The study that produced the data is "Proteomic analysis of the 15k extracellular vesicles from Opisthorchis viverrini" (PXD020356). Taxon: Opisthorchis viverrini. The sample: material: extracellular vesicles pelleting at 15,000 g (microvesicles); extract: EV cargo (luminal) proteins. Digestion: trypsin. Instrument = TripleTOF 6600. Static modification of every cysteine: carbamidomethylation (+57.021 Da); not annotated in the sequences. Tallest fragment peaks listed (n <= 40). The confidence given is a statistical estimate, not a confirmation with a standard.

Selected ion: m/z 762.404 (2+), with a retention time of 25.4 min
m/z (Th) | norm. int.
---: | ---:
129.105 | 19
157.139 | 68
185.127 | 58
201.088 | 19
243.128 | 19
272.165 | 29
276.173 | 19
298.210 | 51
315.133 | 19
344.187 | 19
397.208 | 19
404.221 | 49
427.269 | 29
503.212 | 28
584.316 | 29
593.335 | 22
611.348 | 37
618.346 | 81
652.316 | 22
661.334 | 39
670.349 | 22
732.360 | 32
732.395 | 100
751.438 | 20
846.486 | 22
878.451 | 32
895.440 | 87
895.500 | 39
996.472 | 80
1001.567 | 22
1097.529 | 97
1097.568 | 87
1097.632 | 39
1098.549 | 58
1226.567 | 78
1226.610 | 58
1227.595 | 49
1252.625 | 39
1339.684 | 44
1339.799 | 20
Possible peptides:
- ALLETTYNTLQTR [0.99]
Formula: C66H110N18O23 | Matched intensity: 39% | Observed mass: 1522.793 Da | Order not shown by the fragments: A1-L2, T5-Y7, T9-L10, Q11-R13
Peaks accounted for:
y3: 404.221
y5: 618.346
y6: 732.395
y9: 1097.568
y10: 1226.610
y11: 1339.684
y11++: 670.349
b2: 185.127
b3: 298.210
y7-NH3: 878.451
y11-H2O++: 661.334
b6-H2O: 611.348